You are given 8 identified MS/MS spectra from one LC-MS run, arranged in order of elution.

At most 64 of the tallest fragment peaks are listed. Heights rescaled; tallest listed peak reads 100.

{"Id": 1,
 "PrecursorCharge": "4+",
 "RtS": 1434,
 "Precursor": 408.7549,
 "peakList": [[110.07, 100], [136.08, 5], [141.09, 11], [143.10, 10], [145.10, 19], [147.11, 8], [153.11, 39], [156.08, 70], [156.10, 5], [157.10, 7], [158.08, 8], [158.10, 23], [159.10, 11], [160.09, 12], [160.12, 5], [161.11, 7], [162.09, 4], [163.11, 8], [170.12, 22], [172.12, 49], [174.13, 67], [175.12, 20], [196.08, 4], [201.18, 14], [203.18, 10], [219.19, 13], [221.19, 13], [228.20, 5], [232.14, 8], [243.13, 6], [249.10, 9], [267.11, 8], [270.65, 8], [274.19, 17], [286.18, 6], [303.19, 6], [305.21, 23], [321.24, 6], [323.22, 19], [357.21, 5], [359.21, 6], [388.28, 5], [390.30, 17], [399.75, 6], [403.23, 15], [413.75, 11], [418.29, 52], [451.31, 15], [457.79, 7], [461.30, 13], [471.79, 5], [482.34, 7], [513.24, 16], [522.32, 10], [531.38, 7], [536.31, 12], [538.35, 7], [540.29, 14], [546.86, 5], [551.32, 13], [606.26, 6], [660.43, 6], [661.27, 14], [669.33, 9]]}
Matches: {"[+304.2054]-LIK[+304.2054]EHEVR": "99%"}
Identified fragments: {"H immonium": 110.07, "y1": 175.12, "y4^2+": 270.65, "y2": 274.19, "a1": 390.30, "y3": 403.23, "b1": 418.29, "b3^2+": 482.34, "b2": 531.38, "b4-NH3^2+": 538.35, "y4": 540.29, "b4^2+": 546.86, "y6^2+": 551.32, "y5": 669.33}

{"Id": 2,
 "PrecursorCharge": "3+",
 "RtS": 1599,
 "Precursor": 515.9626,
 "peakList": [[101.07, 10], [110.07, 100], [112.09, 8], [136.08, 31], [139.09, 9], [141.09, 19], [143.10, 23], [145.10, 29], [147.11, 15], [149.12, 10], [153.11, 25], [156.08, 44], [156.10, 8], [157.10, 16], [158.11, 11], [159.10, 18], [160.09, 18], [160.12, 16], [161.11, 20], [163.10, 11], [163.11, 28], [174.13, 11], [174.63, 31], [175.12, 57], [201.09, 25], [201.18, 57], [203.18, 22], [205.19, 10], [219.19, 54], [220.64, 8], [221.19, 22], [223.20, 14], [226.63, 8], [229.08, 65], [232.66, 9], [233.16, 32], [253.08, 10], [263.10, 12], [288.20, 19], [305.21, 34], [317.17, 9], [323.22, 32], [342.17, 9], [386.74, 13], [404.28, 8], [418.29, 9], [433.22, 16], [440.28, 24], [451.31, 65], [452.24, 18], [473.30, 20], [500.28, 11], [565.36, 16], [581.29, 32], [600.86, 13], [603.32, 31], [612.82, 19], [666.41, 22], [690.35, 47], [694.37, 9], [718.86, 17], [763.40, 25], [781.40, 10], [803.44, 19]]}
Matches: {"[+304.2054]-M[+15.9949]EISVTNK[+304.2054]": "90%"}
Identified fragments: {"tag ion": 305.21, "y1": 451.31, "b1": 452.24, "y2": 565.36, "b2": 581.29, "y3": 666.41, "b3": 694.37, "b4-H2O": 763.40, "b4": 781.40}

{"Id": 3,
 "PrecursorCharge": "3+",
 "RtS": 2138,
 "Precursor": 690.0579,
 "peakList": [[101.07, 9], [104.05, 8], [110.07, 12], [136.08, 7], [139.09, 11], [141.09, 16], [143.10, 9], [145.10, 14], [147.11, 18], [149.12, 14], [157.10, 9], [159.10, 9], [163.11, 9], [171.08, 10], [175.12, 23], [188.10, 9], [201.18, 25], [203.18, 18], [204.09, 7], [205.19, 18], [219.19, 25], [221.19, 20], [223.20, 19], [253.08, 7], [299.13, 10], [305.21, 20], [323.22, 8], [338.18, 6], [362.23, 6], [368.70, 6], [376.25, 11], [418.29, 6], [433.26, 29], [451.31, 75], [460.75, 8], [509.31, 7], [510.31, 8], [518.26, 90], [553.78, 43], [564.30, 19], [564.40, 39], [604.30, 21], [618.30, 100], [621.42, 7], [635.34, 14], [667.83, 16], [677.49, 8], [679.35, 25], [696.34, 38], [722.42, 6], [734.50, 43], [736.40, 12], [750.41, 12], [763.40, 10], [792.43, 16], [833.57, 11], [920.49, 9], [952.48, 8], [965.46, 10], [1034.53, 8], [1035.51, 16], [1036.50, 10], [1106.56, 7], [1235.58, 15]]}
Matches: {"[+304.2054]-RGSMPSDAEVGLLK[+304.2054]": "99%"}
Identified fragments: {"M immonium": 104.05, "internal-VG": 157.10, "b4^2+": 368.70, "y1": 451.31, "b6^2+": 460.75, "b7^2+": 518.26, "b8^2+": 553.78, "y2": 564.40, "b9^2+": 618.30, "b10^2+": 667.83, "y3": 677.49, "b11^2+": 696.34, "y4": 734.50, "b4": 736.40, "y5": 833.57, "b6": 920.49, "b7": 1035.51, "b8": 1106.56, "b9": 1235.58}

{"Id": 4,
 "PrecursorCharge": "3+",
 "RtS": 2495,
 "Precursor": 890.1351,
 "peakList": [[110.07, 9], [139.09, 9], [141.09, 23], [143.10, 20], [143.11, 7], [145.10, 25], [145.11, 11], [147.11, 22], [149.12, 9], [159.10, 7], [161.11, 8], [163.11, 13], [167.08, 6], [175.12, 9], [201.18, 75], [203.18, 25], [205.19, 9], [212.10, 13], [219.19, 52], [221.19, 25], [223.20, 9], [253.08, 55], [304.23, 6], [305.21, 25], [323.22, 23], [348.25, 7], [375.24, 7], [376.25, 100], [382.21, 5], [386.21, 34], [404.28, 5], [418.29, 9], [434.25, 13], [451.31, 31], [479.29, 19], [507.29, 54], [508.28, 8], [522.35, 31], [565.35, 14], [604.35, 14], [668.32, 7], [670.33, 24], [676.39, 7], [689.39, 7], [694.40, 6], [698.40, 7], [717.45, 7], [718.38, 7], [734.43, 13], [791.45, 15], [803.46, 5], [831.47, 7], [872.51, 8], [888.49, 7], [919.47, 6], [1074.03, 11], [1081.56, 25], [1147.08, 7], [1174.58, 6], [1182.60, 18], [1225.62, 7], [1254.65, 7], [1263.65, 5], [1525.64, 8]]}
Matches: {"[+304.2054]-AMPNLGISFGNNEREPDAK[+304.2054]": "99%"}
Identified fragments: {"a1": 348.25, "b1": 376.25, "internal-PNLG": 382.21, "y1": 451.31, "a2": 479.29, "b2": 507.29, "y2": 522.35, "b4": 718.38, "y4": 734.43, "b5": 831.47, "b6": 888.49, "y14^2+": 919.47, "b17^2+": 1074.03, "y17^2+": 1081.56, "y18^2+": 1147.08}

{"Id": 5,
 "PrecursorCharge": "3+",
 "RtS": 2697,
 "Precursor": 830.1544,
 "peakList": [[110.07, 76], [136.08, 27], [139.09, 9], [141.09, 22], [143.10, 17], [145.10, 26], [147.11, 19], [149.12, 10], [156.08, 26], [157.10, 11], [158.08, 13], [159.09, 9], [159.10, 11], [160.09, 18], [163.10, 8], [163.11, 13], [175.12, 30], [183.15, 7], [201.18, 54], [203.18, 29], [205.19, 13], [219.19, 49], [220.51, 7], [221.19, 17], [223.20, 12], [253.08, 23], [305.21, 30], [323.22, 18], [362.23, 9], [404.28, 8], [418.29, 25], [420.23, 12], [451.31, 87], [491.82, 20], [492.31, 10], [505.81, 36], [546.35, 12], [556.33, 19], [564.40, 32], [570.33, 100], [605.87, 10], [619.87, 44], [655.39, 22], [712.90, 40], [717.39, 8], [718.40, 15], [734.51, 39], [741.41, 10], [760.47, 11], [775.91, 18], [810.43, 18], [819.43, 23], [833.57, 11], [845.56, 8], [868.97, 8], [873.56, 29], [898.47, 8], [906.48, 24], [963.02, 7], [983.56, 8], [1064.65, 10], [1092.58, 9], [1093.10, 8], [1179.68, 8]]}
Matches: {"[+304.2054]-RWILHEVADGSSVGIIK[+304.2054]": "99%"}
Identified fragments: {"H immonium": 110.07, "internal-VG": 157.10, "W immonium": 159.09, "y1": 451.31, "b5^2+": 505.81, "y2": 564.40, "b6^2+": 570.33, "b7^2+": 619.87, "b8^2+": 655.39, "b9^2+": 712.90, "y4": 734.51, "b10^2+": 741.41, "b3": 760.47, "b11-H2O^2+": 775.91, "b12-H2O^2+": 819.43, "y5": 833.57, "a4": 845.56, "b13-H2O^2+": 868.97, "b4": 873.56, "b14^2+": 906.48, "b15^2+": 963.02, "y8": 1064.65, "y9": 1179.68}

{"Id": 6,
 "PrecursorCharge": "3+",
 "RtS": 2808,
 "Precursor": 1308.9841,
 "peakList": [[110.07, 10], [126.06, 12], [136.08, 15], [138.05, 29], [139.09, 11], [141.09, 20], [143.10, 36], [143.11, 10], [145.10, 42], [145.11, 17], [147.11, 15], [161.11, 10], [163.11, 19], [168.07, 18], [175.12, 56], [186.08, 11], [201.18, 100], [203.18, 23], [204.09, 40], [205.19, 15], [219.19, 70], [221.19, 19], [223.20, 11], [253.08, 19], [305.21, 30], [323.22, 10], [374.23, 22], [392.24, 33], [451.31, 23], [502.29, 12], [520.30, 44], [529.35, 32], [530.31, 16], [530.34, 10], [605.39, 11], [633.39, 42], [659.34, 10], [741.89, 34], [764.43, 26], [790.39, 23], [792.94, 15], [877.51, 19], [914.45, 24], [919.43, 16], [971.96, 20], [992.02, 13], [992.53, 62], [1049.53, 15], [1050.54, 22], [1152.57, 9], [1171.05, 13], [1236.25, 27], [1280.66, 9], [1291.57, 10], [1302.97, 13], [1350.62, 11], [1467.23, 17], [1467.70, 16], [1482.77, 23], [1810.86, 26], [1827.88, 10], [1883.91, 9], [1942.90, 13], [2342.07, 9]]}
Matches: {"[+304.2054]-SQIMLDC[+57.0215]K[+304.2054]PWDDETDMK[+304.2054]EMENQIR": "99%"}
Identified fragments: {"y1": 175.12, "b1": 392.24, "b2-H2O": 502.29, "b2": 520.30, "y4": 530.31, "a3": 605.39, "b3": 633.39, "y5": 659.34, "y9^2+": 741.89, "b4": 764.43, "y6": 790.39, "b8^2+": 792.94, "b5": 877.51, "y12^2+": 914.45, "y7": 919.43, "y13^2+": 971.96, "b11^2+": 992.02, "b6": 992.53, "b12^2+": 1049.53, "b7": 1152.57, "y16^2+": 1171.05, "parent-H2O^3+": 1302.97, "y9": 1482.77, "y12-NH3": 1810.86, "y12": 1827.88, "y13": 1942.90}

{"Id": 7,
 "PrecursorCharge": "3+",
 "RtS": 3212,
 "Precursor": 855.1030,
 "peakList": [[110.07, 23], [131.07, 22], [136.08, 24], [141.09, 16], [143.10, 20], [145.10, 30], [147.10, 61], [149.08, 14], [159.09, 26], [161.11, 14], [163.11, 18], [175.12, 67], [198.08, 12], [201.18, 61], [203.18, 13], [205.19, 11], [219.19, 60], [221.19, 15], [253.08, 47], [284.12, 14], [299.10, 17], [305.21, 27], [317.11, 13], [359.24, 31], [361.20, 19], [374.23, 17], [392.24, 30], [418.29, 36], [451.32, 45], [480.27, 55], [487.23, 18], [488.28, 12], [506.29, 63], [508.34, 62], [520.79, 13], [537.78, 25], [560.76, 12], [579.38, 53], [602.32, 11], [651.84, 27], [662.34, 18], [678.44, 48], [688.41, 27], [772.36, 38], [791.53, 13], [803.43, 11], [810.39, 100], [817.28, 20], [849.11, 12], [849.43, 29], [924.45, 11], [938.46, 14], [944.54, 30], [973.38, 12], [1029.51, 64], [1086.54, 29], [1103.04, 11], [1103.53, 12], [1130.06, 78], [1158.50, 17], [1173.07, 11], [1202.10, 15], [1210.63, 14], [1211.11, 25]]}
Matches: {"[+304.2054]-SNPLLDMGEVEDRDLSEALR": "99%"}
Identified fragments: {"y1": 175.12, "y3": 359.24, "b1": 392.24, "y8^2+": 480.27, "b2": 506.29, "y9^2+": 537.78, "y11^2+": 651.84, "y7": 803.43, "y14^2+": 810.39, "parent-H2O^3+": 849.11, "parent-NH3^3+": 849.43, "y16^2+": 924.45, "b14^2+": 938.46, "b6": 944.54, "y18^2+": 1029.51, "y19^2+": 1086.54, "b17^2+": 1103.04, "b18-NH3^2+": 1130.06}

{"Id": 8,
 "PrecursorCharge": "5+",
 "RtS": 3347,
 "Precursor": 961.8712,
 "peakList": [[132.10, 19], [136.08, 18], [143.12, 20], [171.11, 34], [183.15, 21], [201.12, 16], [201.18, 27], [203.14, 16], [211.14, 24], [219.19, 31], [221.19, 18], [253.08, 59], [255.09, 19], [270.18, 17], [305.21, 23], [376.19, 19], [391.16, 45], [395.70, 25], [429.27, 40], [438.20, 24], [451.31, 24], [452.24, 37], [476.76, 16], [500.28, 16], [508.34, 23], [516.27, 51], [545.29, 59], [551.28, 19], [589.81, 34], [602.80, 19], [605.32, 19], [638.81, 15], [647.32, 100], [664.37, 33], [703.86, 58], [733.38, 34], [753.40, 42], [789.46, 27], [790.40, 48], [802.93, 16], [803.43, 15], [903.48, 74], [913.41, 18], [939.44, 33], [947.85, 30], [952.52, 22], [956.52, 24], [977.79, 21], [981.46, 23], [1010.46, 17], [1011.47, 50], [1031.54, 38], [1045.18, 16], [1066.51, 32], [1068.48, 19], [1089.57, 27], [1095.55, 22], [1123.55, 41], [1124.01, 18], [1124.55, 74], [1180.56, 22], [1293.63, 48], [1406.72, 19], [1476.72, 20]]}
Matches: {"[+304.2054]-GNEQGLQFDLVVAVTDGAADAALDGLHENTEFNHYGSHGK[+304.2054]": "90%"}
Identified fragments: {"Y immonium": 136.08, "internal-VVA": 270.18, "internal-FDL": 376.19, "internal-QFD": 391.16, "y1": 451.31, "y6^2+": 476.76, "y2": 508.34, "y7^2+": 545.29, "b3": 605.32, "b4": 733.38, "y5": 789.46, "b5": 790.40, "b6": 903.48, "y6": 952.52, "b7": 1031.54, "y7": 1089.57, "b9": 1293.63, "b10": 1406.72}

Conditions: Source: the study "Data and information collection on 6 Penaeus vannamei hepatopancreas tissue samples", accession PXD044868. The sample was obtained from Penaeus vannamei. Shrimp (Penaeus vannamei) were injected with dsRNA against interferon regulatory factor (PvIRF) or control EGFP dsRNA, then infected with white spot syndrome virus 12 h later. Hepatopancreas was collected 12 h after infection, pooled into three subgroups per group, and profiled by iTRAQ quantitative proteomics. Sample details: material: hepatopancreas; treatment: white spot syndrome virus infection; time: 12 h post infection. Peptides were produced with trypsin as the protease. MS/MS acquired on Q Exactive HF.